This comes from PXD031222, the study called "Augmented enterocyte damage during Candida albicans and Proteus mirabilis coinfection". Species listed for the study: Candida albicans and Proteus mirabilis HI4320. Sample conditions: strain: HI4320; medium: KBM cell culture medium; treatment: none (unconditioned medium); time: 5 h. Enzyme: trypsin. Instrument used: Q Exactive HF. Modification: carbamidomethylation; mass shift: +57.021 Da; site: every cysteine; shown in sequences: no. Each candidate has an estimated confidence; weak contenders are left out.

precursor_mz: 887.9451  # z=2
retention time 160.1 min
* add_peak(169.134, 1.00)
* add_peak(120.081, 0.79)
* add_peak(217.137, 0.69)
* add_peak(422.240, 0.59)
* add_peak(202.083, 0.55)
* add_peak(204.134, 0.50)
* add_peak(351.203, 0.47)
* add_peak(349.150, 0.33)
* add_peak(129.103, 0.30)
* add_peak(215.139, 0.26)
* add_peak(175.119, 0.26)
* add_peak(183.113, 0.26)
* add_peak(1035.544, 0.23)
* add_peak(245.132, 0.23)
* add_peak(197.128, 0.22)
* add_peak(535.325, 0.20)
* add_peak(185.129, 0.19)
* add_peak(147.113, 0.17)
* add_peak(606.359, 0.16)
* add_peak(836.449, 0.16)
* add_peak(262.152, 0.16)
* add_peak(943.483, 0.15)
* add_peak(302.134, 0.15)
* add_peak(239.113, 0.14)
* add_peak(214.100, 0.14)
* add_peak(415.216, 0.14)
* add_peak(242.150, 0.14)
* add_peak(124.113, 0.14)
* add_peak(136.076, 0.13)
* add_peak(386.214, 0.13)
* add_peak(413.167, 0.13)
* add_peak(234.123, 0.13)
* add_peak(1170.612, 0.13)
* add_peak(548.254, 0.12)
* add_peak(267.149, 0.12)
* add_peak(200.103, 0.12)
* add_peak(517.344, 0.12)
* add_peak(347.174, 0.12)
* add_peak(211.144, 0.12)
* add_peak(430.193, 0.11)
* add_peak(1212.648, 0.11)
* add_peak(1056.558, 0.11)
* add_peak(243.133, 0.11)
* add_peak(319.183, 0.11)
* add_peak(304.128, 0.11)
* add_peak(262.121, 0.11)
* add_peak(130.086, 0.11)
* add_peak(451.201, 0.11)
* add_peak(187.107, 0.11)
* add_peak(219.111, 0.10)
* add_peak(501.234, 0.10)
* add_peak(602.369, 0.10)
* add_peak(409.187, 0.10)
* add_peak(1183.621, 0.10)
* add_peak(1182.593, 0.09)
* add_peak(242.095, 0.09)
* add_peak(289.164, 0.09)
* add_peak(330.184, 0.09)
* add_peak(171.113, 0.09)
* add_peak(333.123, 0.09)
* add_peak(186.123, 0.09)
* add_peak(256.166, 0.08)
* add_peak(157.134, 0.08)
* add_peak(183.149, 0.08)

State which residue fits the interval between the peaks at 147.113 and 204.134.
They sit 57.021 apart, and that matches glycine (G) (residue mass 57.021).

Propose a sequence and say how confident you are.
LMSNFFAQTEALAFGK (prob. 99%)

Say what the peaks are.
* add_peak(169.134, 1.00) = unassigned
* add_peak(120.081, 0.79) = F immonium
* add_peak(217.137, 0.69) = a2+
* add_peak(422.240, 0.59) = y4+
* add_peak(202.083, 0.55) = unassigned
* add_peak(204.134, 0.50) = y2+
* add_peak(351.203, 0.47) = y3+
* add_peak(349.150, 0.33) = internal-SNF
* add_peak(129.103, 0.30) = y1-H2O+
* add_peak(215.139, 0.26) = unassigned
* add_peak(175.119, 0.26) = unassigned
* add_peak(183.113, 0.26) = unassigned
* add_peak(1035.544, 0.23) = y10+
* add_peak(245.132, 0.23) = b2+
* add_peak(197.128, 0.22) = unassigned
* add_peak(535.325, 0.20) = y5+
* add_peak(185.129, 0.19) = unassigned
* add_peak(147.113, 0.17) = y1+
* add_peak(606.359, 0.16) = y6+
* add_peak(836.449, 0.16) = y8+
* add_peak(262.152, 0.16) = unassigned
* add_peak(943.483, 0.15) = unassigned
* add_peak(302.134, 0.15) = internal-TEA
* add_peak(239.113, 0.14) = unassigned
* add_peak(214.100, 0.14) = unassigned
* add_peak(415.216, 0.14) = internal-TEAL
* add_peak(242.150, 0.14) = unassigned
* add_peak(124.113, 0.14) = unassigned
* add_peak(136.076, 0.13) = unassigned
* add_peak(386.214, 0.13) = unassigned
* add_peak(413.167, 0.13) = unassigned
* add_peak(234.123, 0.13) = unassigned
* add_peak(1170.612, 0.13) = unassigned
* add_peak(548.254, 0.12) = unassigned
* add_peak(267.149, 0.12) = unassigned
* add_peak(200.103, 0.12) = unassigned
* add_peak(517.344, 0.12) = unassigned
* add_peak(347.174, 0.12) = unassigned
* add_peak(211.144, 0.12) = unassigned
* add_peak(430.193, 0.11) = internal-AQTE
* add_peak(1212.648, 0.11) = unassigned
* add_peak(1056.558, 0.11) = unassigned
* add_peak(243.133, 0.11) = unassigned
* add_peak(319.183, 0.11) = unassigned
* add_peak(304.128, 0.11) = unassigned
* add_peak(262.121, 0.11) = unassigned
* add_peak(130.086, 0.11) = y1-NH3+
* add_peak(451.201, 0.11) = unassigned
* add_peak(187.107, 0.11) = y2-NH3+
* add_peak(219.111, 0.10) = unassigned
* add_peak(501.234, 0.10) = unassigned
* add_peak(602.369, 0.10) = unassigned
* add_peak(409.187, 0.10) = internal-NFF
* add_peak(1183.621, 0.10) = unassigned
* add_peak(1182.593, 0.09) = unassigned
* add_peak(242.095, 0.09) = unassigned
* add_peak(289.164, 0.09) = unassigned
* add_peak(330.184, 0.09) = unassigned
* add_peak(171.113, 0.09) = unassigned
* add_peak(333.123, 0.09) = internal-MSN
* add_peak(186.123, 0.09) = y2-H2O+
* add_peak(256.166, 0.08) = internal-ALA
* add_peak(157.134, 0.08) = unassigned
* add_peak(183.149, 0.08) = unassigned

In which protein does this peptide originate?
Glucose-6-phosphate isomerase (pgi, B4EYR8, Proteus mirabilis), residues 420 to 435.